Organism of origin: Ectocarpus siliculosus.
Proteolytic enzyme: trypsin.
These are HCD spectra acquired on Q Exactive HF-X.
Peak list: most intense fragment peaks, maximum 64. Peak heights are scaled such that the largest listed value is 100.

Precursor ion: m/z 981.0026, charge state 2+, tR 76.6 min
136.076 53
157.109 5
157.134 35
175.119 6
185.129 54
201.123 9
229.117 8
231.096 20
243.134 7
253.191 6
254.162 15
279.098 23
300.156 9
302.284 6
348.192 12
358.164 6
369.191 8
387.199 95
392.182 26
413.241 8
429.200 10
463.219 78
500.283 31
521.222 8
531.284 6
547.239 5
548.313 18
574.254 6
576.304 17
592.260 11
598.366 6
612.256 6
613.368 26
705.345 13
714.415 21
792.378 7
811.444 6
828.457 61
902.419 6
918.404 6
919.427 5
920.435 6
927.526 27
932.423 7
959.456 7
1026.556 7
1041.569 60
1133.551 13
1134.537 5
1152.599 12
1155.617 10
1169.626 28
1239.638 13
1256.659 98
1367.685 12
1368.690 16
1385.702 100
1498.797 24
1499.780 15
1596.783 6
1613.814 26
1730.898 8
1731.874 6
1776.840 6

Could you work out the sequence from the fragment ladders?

Neutral precursor mass: 1959.991 Da, from m/z 981.0026 at charge 2+.

y series | from C-terminus | start H2O + H+ (19.018):
y2 231.096: +212.078 = possibly D + P
y3 387.199: +156.103 = R
y4 500.283: +113.084 = L/I
y5 613.368: +113.085 = L/I
y6 714.415: +101.047 = T
y7 828.457: +114.042 = N
y8 927.526: +99.069 = V
y9 1041.569: +114.043 = N
y10 1169.626: +128.057 = Q
y11 1256.659: +87.033 = S
y12 1385.702: +129.043 = E
y13 1498.797: +113.095 = L/I
y14 1613.814: +115.017 = D
Whole peptide (MH+) minus the last y ion: 347.18 = an open gap

b series, N-terminal residue first, counted from a proton (1.007):
b2 185.129: +184.122 = possibly A + L/I
b3 348.192: +163.063 = Y
b4 463.219: +115.027 = D
b5 576.304: +113.085 = L/I
b6 705.345: +129.041 = E
b7 792.378: +87.033 = S
b8 920.435: +128.057 = Q
b10 1133.551: +213.116 = possibly G + R, or N + V
b? 1730.898: +597.347 = an open gap
The last b ion falls 212.09 short of MH+ minus water, which corresponds to possibly D + P

Putting the steps together: (184.122 Da)YDLESQNVNTLLR(212.078 Da). This is not a full sequence. L is written for L/I.

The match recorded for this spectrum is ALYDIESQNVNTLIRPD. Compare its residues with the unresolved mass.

184.122 = AL (calculated 184.121)
212.078 = PD (calculated 212.080)
The whole peptide comes to 1959.990 Da, against 1959.991 measured.

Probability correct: 0.99
Annotation: imm Y at 136.076; a2 at 157.134; b2 at 185.129; DI-28 internal at 201.123; DI internal at 229.117; y2 at 231.096; IE internal at 243.134; RP internal at 254.162; YD internal at 279.098; b3 at 348.192; DIE internal at 358.164; y3-18 at 369.191; y3 at 387.199; LYD internal at 392.182; b4 at 463.219; y4 at 500.283; YDIE internal at 521.222; b5 at 576.304; y5 at 613.368; b6 at 705.345; y6 at 714.415; b7 at 792.378; y7 at 828.457; b8-18 at 902.419; b8 at 920.435; y8 at 927.526; y9 at 1041.569; b10 at 1133.551; y10-17 at 1152.599; y10 at 1169.626; y11-17 at 1239.638; y11 at 1256.659; y12-18 at 1367.685; y12-18+i at 1368.690; y12 at 1385.702; y13 at 1498.797; y14-17 at 1596.783; y14 at 1613.814; b15 at 1730.898